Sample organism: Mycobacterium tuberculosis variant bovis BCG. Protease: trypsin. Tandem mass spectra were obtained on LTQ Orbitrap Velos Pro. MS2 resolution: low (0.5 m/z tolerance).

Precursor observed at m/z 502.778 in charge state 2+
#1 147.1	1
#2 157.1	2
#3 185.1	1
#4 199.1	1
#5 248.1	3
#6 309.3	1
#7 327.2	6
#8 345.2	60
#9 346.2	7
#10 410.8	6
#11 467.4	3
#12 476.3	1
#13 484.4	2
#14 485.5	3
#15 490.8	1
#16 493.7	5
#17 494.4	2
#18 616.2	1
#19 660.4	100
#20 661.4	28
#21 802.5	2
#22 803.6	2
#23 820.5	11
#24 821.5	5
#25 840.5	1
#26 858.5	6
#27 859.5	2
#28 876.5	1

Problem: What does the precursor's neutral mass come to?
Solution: It comes to 1003.541 Da, via (m/z − 1.00728) × 2.

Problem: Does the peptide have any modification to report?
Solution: None to report.

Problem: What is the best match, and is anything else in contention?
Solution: AIGFRDPTK
ID confidence: 99%
Next best: none

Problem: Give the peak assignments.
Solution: y1 147.1 | y2 248.1 | y3 345.2 | y7 820.5 | y7^2 410.8 | y8^2 467.4 | b2 185.1 | b6 660.4 | b8 858.5 | y3-H2O 327.2 | b8-H2O 840.5 | a2 157.1 | precursor-H2O^2 493.7 | b6 13C 661.4 | y7 13C 821.5 | b8 13C 859.5

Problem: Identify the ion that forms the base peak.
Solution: What appears at m/z 660.4 is b6, namely the first 6 residues (AIGFRD), charge 1+.

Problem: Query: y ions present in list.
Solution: y1, y2, y3, y7 and y8.

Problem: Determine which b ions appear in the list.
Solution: b2, b6 and b8.

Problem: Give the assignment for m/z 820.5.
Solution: The signal at m/z 820.5 is annotated y7: the last 7 residues (GFRDPTK), charge 1+.